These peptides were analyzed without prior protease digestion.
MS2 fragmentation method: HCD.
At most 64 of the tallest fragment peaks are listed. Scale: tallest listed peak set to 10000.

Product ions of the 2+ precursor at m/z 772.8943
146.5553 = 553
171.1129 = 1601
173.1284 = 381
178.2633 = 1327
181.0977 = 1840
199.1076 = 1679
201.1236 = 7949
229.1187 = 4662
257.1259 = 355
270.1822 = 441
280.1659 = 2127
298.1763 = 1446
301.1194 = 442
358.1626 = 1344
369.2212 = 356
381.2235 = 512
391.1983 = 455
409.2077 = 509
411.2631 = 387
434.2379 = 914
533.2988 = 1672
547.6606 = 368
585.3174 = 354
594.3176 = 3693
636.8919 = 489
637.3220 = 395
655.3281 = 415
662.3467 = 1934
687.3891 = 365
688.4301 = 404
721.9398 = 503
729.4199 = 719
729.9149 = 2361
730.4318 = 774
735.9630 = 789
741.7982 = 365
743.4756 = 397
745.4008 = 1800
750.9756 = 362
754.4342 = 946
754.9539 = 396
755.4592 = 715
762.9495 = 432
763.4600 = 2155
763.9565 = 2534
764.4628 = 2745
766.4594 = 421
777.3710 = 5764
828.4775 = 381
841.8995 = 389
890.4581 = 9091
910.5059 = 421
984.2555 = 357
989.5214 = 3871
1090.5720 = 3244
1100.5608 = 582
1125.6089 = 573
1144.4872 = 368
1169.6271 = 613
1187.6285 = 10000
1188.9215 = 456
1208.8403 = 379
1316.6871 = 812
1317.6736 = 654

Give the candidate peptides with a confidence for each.
DLEPTVIDEVRTGT
How sure: very strong, 99%
Other candidates: none found

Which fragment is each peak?
171.11: int(PT-CO), 181.10: int(PT-H2O), 199.11: int(PT), 201.12: a2, 229.12: b2, 280.17: int(PTV-H2O), 298.18: int(PTV), 358.16: b3, 411.26: int(PTVI), 434.24: y4, 533.30: y5, 585.32: y11-H2O++, 594.32: y11++, 637.32: b6-H2O, 655.33: b6, 662.35: y6, 777.37: y7, 890.46: y8, 989.52: y9, 1090.57: y10, 1169.63: y11-H2O, 1187.63: y11, 1316.69: y12

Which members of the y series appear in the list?
y4, y5, y6, y7, y8, y9, y10, y11 and y12.